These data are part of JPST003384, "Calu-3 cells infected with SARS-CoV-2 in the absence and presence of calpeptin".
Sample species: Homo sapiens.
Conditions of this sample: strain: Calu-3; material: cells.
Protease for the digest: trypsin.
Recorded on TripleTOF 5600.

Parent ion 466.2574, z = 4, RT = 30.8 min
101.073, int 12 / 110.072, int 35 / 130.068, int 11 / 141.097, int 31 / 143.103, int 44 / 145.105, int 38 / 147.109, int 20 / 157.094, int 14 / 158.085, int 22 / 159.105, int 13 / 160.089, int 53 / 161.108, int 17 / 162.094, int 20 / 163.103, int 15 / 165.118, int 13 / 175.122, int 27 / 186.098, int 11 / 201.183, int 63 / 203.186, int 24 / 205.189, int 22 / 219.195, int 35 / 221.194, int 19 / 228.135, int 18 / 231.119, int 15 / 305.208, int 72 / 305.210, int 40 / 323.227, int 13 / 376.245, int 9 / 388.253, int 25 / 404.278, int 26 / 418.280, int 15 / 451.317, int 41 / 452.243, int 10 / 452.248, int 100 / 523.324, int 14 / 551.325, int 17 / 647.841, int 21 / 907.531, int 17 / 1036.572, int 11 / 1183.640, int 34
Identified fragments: 451.317 (y1 +K[iTRAQ8plex]), 907.531 (y5), 1036.572 (y6 +E), 1183.640 (y7 +F), 452.248 (b1 +[iTRAQ8plex]-M[Oxidation]), 551.325 (b2 +V), 647.841 (y8-NH3(2+)), 523.324 (a2)
Peptide call: [iTRAQ8plex]-M[Oxidation]VQFEENGRK[iTRAQ8plex]
Match confidence: 0.99
Also possible: none close
Formula: C66[13C]14H132N22[15N]2O24S | Error: +1.5 ppm | Intensity explained: 24% | Backbone bonds with an ion: 6 of 9 | Source protein: T-complex protein 1 subunit gamma (CCT3, P49368) | Position in protein: 182-191 | Species: Homo sapiens | Precursor neutral mass: 1861.000 Da | Order taken from the database: E6-R9